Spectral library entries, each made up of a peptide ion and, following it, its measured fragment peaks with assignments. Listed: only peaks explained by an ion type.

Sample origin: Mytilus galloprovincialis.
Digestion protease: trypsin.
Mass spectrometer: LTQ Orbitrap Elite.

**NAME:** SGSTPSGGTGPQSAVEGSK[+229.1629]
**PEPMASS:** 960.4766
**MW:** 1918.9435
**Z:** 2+
m/z	I	ion
649.369	100.0	y4
520.327	92.8	y3
906.506	75.4	y7
748.438	74.3	y5
819.473	65.7	y6
230.169	46.8	whole tag
1131.618	41.5	y9
214.081	40.2	b3-H2O
1188.635	39.9	y10
376.274	33.0	y1
299.134	26.3	int. PSGG
145.060	25.5	b2
463.305	21.9	y2
226.118	21.6	int. PQ
185.091	19.3	int. PS
232.092	17.9	b3
315.129	17.0	b4-H2O
631.358	17.0	y4-H2O
157.096	15.4	int. PS-CO
1017.536	14.8	y8-NH3
400.180	13.8	int. PSGGT
283.139	13.5	int. GPQ
384.187	12.1	int. TGPQ
1034.564	11.6	y8
287.134	11.3	int. QSA
313.149	10.8	int. PQS
295.138	9.4	int. PQS-H2O
457.201	8.7	int. PSGGTG
155.081	8.0	int. GP
198.123	7.8	int. PQ-CO
1346.698	5.8	y12
216.097	5.6	int. QS
Confidence: 99%